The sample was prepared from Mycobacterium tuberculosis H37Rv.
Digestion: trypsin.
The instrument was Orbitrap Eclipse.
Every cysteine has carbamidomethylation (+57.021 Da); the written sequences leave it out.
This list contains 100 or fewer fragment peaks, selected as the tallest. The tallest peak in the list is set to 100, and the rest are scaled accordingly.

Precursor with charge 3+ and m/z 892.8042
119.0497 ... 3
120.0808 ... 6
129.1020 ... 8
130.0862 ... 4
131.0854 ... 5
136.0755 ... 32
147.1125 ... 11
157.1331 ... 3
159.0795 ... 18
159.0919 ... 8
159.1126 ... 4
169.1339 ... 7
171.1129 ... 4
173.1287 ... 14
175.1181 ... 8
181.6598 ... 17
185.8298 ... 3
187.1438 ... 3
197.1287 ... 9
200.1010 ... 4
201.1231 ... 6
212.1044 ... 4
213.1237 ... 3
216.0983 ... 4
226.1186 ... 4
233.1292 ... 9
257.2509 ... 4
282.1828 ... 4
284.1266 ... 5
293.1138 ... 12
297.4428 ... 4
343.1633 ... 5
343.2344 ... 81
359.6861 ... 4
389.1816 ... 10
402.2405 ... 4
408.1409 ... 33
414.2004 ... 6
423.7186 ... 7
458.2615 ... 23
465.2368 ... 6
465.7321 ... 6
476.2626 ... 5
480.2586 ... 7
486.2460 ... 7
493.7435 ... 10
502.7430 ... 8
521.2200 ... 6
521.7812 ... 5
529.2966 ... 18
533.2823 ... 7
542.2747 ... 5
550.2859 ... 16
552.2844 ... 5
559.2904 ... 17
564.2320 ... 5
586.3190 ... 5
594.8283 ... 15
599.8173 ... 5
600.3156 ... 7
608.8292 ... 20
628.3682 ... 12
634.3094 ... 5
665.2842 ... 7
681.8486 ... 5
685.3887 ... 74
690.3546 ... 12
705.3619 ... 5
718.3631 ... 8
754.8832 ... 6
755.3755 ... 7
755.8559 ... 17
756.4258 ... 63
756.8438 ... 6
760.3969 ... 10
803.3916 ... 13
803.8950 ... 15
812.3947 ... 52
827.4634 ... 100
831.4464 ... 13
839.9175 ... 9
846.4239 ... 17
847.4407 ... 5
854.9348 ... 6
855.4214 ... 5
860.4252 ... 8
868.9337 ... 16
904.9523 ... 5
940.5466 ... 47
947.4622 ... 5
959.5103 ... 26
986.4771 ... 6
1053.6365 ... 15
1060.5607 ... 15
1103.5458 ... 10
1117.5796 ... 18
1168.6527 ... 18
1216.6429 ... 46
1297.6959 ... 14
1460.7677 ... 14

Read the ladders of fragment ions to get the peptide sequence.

The 3+ precursor at m/z 892.8042 corresponds to a neutral mass of 2675.391 Da.

Series: y; read from: C-terminus; start: water plus a proton (19.018):
y1 147.1125: +128.0947 = K
y3 343.2344: +196.1219 = a gap that could be P + V
y4 458.2615: +115.0271 = D
y5 529.2966: +71.0351 = A
y6 628.3682: +99.0716 = V
y7 685.3887: +57.0205 = G
y8 756.4258: +71.0371 = A
y9 827.4634: +71.0376 = A
y10 940.5466: +113.0832 = L/I
y11 1053.6365: +113.0899 = L/I
y12 1168.6527: +115.0162 = D
y13 1297.6959: +129.0432 = E
y14 1460.7677: +163.0718 = Y
MH+ exceeds the last y ion by 1215.63, corresponding to a gap that this step does not resolve

With a proton (1.007) as the starting point, the b ladder from the N-terminus reads:
b? 282.1828: +281.1755 = a gap that this step does not resolve
b? 476.2626: +194.0798 = a gap that could be G + H
b? 533.2823: +57.0197 = G
b? 831.4464: +298.1641 = a gap that this step does not resolve
b? 959.5103: +128.0639 = Q
b? 1060.5607: +101.0504 = T
b? 1117.5796: +57.0189 = G
b? 1216.6429: +99.0633 = V

Result: (281.1755 Da)(194.0798 Da)G(298.1641 Da)QTGVYEDLLAAGVAD(196.1219 Da)K, incomplete where a mass is shown. Mass does not tell L from I, so L stands for either.

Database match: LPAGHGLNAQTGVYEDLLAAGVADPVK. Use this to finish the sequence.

281.1755 = LPA (calculated 281.174)
194.0798 = GH (calculated 194.080)
298.1641 = LNA (calculated 298.164)
196.1219 = PV (calculated 196.121)
Peptide mass: 2675.392 Da (calculated).

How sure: firm
Identified fragments: 827.4634 y9, 343.2344 y3, 685.3887 y7, 756.4258 y8, 812.3947 b16++, 940.5466 y10, 1216.6429 b13, 408.1409 int(YED), 136.0755 immonium Y, 959.5103 b10, 458.2615 y4, 608.8292 b13++, 1117.5796 b12, 1168.6527 y12, 529.2966 y5, 559.2904 b12++, 550.2859 b12-H2O++, 868.9337 b17++, 1053.6365 y11, 1060.5607 b11, 803.8950 b16-H2O++ M+1, 1460.7677 y14, 1297.6959 y13, 831.4464 b9, 803.3916 b16-H2O++, 628.3682 y6, 690.3546 b14++, 293.1138 int(YE), 147.1125 y1, 197.1287 int(PV), 129.1020 y1-H2O, 860.4252 b17-NH3++, 533.2823 b6, 169.1339 int(PV-CO), 600.3156 b13-NH3++, 480.2586 b10++, 754.8832 b15++, 599.8173 b13-H2O++, 681.8486 b14-NH3++, 343.1633 int(GVAD), 476.2626 b5, 521.7812 b11-H2O++, 284.1266 int(ADP), 171.1129 int(GL), 130.0862 y1-NH3, 226.1186 int(PAG), 282.1828 b3